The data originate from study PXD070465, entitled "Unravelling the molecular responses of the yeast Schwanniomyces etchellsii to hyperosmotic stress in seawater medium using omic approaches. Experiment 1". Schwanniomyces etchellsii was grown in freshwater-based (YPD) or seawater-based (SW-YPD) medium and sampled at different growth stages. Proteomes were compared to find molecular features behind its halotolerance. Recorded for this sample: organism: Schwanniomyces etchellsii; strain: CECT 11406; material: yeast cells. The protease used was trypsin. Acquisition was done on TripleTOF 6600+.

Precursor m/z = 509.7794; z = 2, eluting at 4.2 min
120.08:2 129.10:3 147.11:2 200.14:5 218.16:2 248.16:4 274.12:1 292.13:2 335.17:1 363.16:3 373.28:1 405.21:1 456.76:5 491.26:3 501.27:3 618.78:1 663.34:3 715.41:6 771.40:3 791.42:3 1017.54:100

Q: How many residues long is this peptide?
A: 9 amino acid residues.

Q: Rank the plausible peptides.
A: NLKVNSDTK
Assignment confidence: high

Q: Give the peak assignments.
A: y1-H2O at 129.10 | y1 at 147.11 | a2 at 200.14 | y2 at 248.16 | y5-NH3²⁺ at 274.12 | precursor-NH3²⁺ at 501.27 | b7 at 771.40 | y7 at 791.42

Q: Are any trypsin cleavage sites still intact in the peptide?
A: 1, C-terminal to K3.